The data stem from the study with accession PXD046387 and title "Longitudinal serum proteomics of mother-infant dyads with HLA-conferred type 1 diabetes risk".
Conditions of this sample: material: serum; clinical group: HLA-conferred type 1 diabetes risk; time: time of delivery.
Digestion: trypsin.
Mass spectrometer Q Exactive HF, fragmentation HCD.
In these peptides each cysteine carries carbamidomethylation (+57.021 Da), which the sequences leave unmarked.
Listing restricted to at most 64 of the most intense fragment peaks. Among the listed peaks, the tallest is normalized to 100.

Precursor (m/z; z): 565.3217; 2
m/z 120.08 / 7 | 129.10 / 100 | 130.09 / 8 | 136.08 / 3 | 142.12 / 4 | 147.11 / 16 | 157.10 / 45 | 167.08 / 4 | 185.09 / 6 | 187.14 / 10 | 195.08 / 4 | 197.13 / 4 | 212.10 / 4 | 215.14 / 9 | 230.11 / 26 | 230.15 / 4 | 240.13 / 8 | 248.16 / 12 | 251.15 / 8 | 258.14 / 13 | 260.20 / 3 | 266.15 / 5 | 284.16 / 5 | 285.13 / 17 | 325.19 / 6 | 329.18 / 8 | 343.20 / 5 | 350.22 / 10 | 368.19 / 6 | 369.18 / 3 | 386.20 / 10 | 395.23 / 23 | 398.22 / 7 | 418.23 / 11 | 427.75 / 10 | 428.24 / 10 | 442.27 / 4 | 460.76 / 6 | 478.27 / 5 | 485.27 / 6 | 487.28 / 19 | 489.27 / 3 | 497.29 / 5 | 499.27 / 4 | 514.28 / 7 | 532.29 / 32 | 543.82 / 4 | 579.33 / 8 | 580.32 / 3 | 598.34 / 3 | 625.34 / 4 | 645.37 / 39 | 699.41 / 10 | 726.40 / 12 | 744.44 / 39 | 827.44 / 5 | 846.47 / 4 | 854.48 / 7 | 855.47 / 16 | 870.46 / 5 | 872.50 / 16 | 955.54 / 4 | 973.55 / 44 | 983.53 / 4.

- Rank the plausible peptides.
  (carb)-ITQVLHFTK, probability 85%

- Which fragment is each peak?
  120.08 immonium F | 129.10 a(1) | 130.09 y(1)-NH3 | 147.11 y(1) | 157.10 b(1) | 212.10 int(TQ-H2O) | 230.11 int(TQ) | 230.15 a(2) | 240.13 b(2)-H2O | 248.16 y(2) | 251.15 int(LH) | 258.14 b(2) | 285.13 int(HF) | 329.18 int(TQV) | 350.22 int(VLH) | 368.19 b(3)-H2O | 369.18 b(3)-NH3 | 386.20 b(3) | 395.23 y(3) | 398.22 int(LHF) | 427.75 y(7)-H2O^2 | 428.24 y(7)-NH3^2 | 442.27 int(TQVL) | 478.27 y(8)-H2O^2 | 485.27 b(4) | 487.28 y(8)^2 | 497.29 int(VLHF) | 499.27 int(LHFT) | 514.28 y(4)-H2O | 532.29 y(4) | 645.37 y(5) | 744.44 y(6) | 854.48 y(7)-H2O | 855.47 y(7)-NH3 | 872.50 y(7) | 955.54 y(8)-H2O | 973.55 y(8) | 983.53 b(8)

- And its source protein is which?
  Complement C4-A (C4A, P0C0L4), residues 1647 to 1655 (other genes whose proteins hold it: 1).